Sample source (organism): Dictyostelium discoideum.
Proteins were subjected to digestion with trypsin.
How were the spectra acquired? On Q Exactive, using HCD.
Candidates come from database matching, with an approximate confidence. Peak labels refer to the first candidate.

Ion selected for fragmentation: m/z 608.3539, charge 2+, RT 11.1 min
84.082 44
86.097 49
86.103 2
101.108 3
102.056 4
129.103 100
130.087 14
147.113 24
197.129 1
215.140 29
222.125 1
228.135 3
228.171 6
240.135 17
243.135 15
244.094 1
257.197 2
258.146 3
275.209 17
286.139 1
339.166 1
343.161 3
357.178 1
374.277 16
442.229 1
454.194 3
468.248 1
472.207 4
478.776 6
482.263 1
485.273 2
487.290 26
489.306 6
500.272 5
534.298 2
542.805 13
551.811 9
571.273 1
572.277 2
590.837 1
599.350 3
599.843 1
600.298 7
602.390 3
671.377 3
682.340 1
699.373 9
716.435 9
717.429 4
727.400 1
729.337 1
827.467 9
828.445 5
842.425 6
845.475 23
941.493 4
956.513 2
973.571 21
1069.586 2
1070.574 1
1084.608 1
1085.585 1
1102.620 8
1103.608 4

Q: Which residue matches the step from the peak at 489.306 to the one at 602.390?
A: A residue mass of 113.084, that of leucine or isoleucine (L/I), matches the observed gap of 113.084.

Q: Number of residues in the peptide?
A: Number of residues: 10.

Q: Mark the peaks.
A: 147.113 y1 +K | 275.209 y2 +K | 374.277 y3 +V | 489.306 y4 +D | 602.390 y5 +L | 716.435 y6 +N | 845.475 y7 +E | 973.571 y8 +K | 487.290 y8^2 | 1102.620 y9 +E | 551.811 y9^2 | 243.135 b2 +IE | 500.272 b4 +KE | 727.400 b6 +NL | 842.425 b7 +D | 941.493 b8 +V | 1069.586 b9 +K | 129.103 y1-H2O | 130.087 y1-NH3 | 257.197 y2-H2O | 827.467 y7-H2O | 828.445 y7-NH3 | 478.776 y8-NH3^2 | 1084.608 y9-H2O | 1085.585 y9-NH3 | 542.805 y9-H2O^2 | 482.263 b4-H2O | 215.140 a2 | 599.350 parent-H2O^2 | 599.843 parent-NH3^2 | 228.135 internal NL | 228.171 internal VK | 240.135 internal EK-H2O | 244.094 internal EN | 258.146 internal EK | 339.166 internal ENL-H2O | 343.161 internal NLD | 357.178 internal ENL | 442.229 internal NLDV | 472.207 internal ENLD | 485.273 internal KENL | 84.082 imm K-NH3 | 86.097 imm L/I | 101.108 imm K | 102.056 imm E

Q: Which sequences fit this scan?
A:
1. IEKENLDVKK (secure, 99%)

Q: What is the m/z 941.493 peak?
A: m/z: 941.493 | Ion: b8 | Description: the first 8 residues (IEKENLDV), charge 1+

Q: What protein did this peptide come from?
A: PH domain-containing protein DDB_G0275795 (DDB_G0275795, Q1ZXL0), residues 746 to 755.